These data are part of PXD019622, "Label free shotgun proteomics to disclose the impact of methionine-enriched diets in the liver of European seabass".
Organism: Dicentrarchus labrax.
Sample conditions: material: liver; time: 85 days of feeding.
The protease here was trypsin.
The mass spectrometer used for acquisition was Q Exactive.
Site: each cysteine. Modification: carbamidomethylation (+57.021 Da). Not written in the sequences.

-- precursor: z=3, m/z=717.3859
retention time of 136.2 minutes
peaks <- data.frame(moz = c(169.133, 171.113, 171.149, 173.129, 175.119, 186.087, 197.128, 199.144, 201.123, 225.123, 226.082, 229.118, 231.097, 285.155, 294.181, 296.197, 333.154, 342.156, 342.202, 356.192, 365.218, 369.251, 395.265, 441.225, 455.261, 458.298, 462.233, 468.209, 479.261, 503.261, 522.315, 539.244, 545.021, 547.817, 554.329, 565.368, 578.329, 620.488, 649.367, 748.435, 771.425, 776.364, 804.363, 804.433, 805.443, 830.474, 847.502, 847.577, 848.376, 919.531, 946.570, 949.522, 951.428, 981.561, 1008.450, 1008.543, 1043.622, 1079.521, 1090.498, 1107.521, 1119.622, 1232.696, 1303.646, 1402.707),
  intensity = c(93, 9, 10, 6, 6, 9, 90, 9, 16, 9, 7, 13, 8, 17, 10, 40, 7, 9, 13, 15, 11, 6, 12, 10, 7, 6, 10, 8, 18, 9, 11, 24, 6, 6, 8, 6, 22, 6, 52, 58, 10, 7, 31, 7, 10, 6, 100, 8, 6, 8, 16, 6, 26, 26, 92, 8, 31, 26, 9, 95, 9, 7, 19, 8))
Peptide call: (-17.03)-QIENAQHFGVPVVVAVNAFK (prob. 99%)
Calculated mass: 2149.1320 Da
Intensity explained: 75%
Backbone bonds with an ion: 15 of 19
Precursor neutral mass: 2149.136 Da
Order not fixed by the main ion series: Q1-I2, E3-N4, Q6-H7, F19-K20
Explained peaks:
171.113 internal-VA
171.149 internal-VV-CO
186.087 internal-NA
197.128 a2
199.144 internal-VV
225.123 b2
285.155 internal-AVN
294.181 y2
296.197 internal-VPV
333.154 internal-NAF
342.156 internal-HFG
356.192 internal-AVNA
365.218 y3
369.251 internal-VVVA
395.265 internal-VPVV
441.225 internal-HFGV
462.233 y4-NH3
468.209 b4
479.261 y4
522.315 y10^2+
539.244 b5
565.368 internal-PVVVAV
578.329 y5
649.367 y6
748.435 y7
776.364 a7
804.363 b7
830.474 y8-NH3
847.502 y8
946.570 y9
951.428 b8
1008.450 b9
1043.622 y10
1079.521 a10
1090.498 b10-NH3
1107.521 b10
1303.646 b12
1402.707 b13